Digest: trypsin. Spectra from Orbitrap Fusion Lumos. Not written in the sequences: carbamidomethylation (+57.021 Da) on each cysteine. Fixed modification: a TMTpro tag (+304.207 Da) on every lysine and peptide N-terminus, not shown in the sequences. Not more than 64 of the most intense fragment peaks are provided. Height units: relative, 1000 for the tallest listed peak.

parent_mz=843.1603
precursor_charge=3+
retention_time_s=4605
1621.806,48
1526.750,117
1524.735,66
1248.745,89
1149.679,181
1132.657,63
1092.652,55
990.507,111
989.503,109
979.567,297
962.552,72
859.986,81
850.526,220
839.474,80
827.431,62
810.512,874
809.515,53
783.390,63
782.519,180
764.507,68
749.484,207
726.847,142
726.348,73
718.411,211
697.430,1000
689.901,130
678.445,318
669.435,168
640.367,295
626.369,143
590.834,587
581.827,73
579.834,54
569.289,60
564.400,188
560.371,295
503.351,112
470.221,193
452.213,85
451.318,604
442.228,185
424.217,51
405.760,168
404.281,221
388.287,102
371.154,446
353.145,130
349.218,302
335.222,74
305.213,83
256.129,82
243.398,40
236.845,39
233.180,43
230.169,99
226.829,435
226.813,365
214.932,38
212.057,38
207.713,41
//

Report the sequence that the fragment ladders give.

Taking the precursor at m/z 843.1603 with its charge of 3+, we get a neutral mass of 2526.459 Da.

Reading from the C-terminal end, the y series starts at water plus a proton (19.018):
y1 451.318: +432.300 = K(+304.21)
y2 564.400: +113.082 = L/I
y3 678.445: +114.045 = N
y4 749.484: +71.039 = A
y5 850.526: +101.042 = T
y6 979.567: +129.041 = E
y7 1092.652: +113.085 = L/I
y8 1149.679: +57.027 = G
y9 1248.745: +99.066 = V
Subtracting the last y ion from MH+: 1278.72 = an unassigned stretch

Starting from a proton (1.007), the b series reads from the N-terminus:
b1 404.281: +403.274 = V with the terminal +304.21
b2 503.351: +99.070 = V
b3 560.371: +57.020 = G
b4 697.430: +137.059 = H
b5 810.512: +113.082 = L/I

Across the two ladders, b 810.512 to the complement of y 1248.745: 469.22 = an unassigned stretch

Putting the steps together: VVGHL[469.22 Da]VGLETANLK. This is not a full sequence. Leu and Ile weigh the same, so both are written L.

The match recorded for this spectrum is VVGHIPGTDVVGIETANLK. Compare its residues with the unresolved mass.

The gap of 469.22 is PGTDV, calculated 469.217.
Total: 2526.467 Da calculated, 2526.459 Da from the precursor.

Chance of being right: 0.99
Annotated peaks: 451.318 y1 +K, 564.400 y2 +L, 678.445 y3 +N, 749.484 y4 +A, 850.526 y5 +T, 979.567 y6 +E, 1092.652 y7 +I, 1149.679 y8 +G, 1248.745 y9 +V, 404.281 b1 +V, 503.351 b2 +V, 560.371 b3 +G, 697.430 b4 +H, 349.218 b4 2+, 810.512 b5 +I, 405.760 b5 2+, 590.834 b9 2+, 640.367 b10 2+ +V, 689.901 b11 2+ +V, 718.411 b12 2+ +G, 839.474 b14 2+ +IE, 962.552 y6-NH3, 1132.657 y8-NH3, 581.827 b9-H2O 2+, 669.435 a4, 782.519 a5, 256.129 PGT internal, 371.154 PGTD internal, 470.221 PGTDV internal, 569.289 PGTDVV internal, 305.213 cleaved tag